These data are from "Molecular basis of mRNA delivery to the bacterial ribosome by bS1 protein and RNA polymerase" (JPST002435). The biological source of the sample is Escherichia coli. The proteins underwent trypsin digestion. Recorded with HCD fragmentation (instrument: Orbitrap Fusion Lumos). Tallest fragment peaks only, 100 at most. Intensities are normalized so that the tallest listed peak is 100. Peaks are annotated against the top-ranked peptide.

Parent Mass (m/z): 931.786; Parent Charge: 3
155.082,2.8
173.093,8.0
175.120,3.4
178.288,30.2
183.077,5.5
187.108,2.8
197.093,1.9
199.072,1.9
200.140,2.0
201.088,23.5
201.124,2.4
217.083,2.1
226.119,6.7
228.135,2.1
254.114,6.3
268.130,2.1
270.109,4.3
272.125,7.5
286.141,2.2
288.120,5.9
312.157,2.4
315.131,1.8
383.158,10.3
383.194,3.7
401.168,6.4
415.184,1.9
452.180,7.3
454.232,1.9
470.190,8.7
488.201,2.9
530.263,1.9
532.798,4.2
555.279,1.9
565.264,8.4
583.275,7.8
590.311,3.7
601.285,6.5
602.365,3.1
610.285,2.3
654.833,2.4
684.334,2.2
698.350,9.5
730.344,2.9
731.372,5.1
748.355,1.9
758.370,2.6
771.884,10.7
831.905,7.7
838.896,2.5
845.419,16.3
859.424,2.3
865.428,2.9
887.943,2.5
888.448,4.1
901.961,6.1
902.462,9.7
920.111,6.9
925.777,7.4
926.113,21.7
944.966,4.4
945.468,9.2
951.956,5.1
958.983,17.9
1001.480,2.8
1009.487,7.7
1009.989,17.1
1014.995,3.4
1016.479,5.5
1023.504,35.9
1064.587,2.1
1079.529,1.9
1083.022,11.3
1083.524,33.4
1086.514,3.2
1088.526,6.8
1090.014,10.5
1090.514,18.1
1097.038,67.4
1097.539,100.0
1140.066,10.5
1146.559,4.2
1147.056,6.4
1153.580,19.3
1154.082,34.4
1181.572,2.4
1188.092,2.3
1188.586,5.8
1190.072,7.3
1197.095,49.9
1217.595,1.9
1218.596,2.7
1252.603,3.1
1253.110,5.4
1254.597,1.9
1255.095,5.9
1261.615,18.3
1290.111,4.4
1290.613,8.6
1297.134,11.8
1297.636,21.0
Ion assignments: nothing assigned
Top candidate: unidentified
Precursor neutral mass: 2792.336 Da